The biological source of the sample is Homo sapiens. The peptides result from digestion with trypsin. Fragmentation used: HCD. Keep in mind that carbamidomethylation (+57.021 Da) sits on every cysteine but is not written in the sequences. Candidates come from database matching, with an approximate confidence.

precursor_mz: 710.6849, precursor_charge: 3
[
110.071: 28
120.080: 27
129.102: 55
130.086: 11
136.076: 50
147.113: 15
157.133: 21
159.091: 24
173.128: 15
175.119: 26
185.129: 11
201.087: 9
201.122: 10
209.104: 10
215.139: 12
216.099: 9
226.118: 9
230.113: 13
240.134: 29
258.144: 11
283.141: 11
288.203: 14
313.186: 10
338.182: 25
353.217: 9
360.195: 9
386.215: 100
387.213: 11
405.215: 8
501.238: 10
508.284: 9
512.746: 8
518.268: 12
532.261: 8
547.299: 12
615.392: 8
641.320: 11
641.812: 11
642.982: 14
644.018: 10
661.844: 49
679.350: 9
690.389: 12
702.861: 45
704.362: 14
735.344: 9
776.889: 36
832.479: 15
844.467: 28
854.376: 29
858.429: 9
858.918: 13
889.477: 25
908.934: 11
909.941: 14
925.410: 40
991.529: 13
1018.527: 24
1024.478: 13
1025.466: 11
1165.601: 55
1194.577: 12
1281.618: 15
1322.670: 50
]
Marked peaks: imm. H 110.071, imm. Y 136.076, a(2) 157.133, y(1) 175.119, b(2) 185.129, LSG-H2O internal 240.134, LSG internal 258.144, y(3) 386.215, y(4) 501.238, y(9)^2 512.746, y(12)^2 641.320, y(15)^2 776.889, y(7) 854.376, y(16)^2 858.429, y(17)^2 908.934, y(8) 925.410, y(9) 1024.478, y(11) 1194.577, y(12) 1281.618
Assignment: LAQ[+0.9840]TYGTLSGLVASHEDPNR (60%); LAQTYGTLSGLVASHEDPNR as its M+1 isotope (40%)
Species: Homo sapiens
Observed mass: 2129.033 Da